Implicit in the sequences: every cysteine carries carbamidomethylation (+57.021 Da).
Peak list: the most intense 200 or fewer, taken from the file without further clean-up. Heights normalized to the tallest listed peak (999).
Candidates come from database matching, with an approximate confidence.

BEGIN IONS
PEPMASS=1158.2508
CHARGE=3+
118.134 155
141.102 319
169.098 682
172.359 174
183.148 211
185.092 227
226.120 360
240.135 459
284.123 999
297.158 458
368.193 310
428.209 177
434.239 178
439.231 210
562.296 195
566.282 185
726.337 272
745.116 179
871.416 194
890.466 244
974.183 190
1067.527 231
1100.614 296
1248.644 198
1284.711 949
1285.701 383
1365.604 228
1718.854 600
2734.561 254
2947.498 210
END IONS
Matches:
1) GLADAPGQGSAAAPAQAAATDPADLPSPIAGTVQTWK | 60%
2) something else | 40%
Peaks accounted for:
434.24  y3
562.30  y4
890.47  y8
1100.61  y10
1284.71  y12
428.21  b5
1067.53  b13
226.12  internal APG
240.14  internal AAP
284.12  internal DAP
297.16  internal PAQ
368.19  internal APAQ
439.23  internal PAQAA

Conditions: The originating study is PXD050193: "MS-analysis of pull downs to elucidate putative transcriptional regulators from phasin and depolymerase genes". The sample was taken from Cupriavidus necator H16. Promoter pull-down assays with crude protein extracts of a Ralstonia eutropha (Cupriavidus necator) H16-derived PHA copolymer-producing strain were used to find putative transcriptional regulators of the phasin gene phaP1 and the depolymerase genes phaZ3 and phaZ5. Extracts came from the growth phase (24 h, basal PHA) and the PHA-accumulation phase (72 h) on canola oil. Sample details: strain: Re2058/pCB113 (derived from H16); material: promoter pull-down eluate from crude protein extract; medium: mineral salts medium with canola oil and urea; treatment: promoter DNA pull-down. Protein digestion was performed with trypsin. The peptides were measured on Q Exactive HF. Multiply charged fragments may be listed at their singly charged m/z, since the data were charge-deconvoluted.